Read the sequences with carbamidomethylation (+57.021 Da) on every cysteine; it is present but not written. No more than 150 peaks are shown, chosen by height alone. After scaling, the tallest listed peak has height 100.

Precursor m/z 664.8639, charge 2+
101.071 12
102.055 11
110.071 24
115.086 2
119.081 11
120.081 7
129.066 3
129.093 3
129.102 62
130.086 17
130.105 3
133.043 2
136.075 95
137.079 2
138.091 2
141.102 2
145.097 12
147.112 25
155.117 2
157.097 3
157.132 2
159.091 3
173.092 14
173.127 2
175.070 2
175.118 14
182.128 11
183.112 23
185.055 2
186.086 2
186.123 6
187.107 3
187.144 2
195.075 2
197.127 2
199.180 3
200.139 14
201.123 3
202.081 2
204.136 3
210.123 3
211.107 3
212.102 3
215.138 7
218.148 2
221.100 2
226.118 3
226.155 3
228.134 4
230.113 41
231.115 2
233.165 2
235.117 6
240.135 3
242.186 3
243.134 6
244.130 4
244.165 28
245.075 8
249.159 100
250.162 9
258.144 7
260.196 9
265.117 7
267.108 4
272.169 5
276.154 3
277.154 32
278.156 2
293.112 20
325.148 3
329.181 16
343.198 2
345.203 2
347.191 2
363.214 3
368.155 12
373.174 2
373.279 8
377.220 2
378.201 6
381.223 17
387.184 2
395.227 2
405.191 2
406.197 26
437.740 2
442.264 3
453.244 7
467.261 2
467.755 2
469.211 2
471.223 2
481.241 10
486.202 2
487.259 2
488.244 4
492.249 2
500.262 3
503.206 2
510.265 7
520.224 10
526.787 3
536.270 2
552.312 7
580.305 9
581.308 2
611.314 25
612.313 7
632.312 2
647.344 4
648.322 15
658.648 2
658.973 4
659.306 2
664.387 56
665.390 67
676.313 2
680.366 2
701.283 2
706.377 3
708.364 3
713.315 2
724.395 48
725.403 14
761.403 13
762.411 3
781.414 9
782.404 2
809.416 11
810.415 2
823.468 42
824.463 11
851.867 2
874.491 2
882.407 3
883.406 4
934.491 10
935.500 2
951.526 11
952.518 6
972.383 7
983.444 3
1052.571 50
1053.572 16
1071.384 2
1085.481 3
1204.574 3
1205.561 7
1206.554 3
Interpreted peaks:
147.112 y1 +K
244.165 y2 +P
381.223 y3 +H
510.265 y4 +E
611.314 y5 +T
724.395 y6 +I
823.468 y7 +V
951.526 y8 +Q
1052.571 y9 +T
526.787 y9^2
277.154 b2 +YI
378.201 b3 +T
129.102 y1-18
130.086 y1-17
226.155 y2-18
363.214 y3-18
934.491 y8-17
467.261 y8-18^2
467.755 y8-17^2
488.244 b4-18
249.159 a2
187.144 int(IT-28)
197.127 int(IT-18)
200.139 int(QV-28)
212.102 int(TQ-18)
215.138 int(IT)
228.134 int(QV)
230.113 int(TQ)
235.117 int(HP)
267.108 int(EH)
329.181 int(TQV)
343.198 int(ITQ)
368.155 int(TEH)
442.264 int(ITQV)
481.241 int(ITEH)
101.071 imm Q
102.055 imm E
110.071 imm H
136.075 imm Y
130.105 y1-18+i
137.079 imm Y+i
231.115 int(TQ)+i
250.162 a2+i
278.156 b2+i
612.313 y5+i
725.403 y6+i
935.500 y8-17+i
1053.572 y9+i
Possible sequences:
1. YITQVITEHPK [confident]
Chemical formula: C61H97N15O18
Theoretical neutral mass: 1327.7136 Da
Error: -0.3 ppm
Backbone bonds with an ion: 9 of 10
From protein: Protein farnesyltransferase/geranylgeranyltransferase type-1 subunit alpha (MEDL_57126, A0A8S3UN23)
Organism: Mytilus edulis
Precursor neutral mass: 1327.713 Da

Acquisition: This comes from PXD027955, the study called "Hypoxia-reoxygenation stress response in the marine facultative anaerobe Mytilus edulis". Biological source: Mytilus edulis. Conditions of this sample: material: digestive gland mitochondria; extract: phosphoprotein enrichment; treatment: hypoxia-reoxygenation (10 min anoxia, 15 min reoxygenation). Proteolysis was carried out with trypsin. The instrument in this experiment was Q Exactive.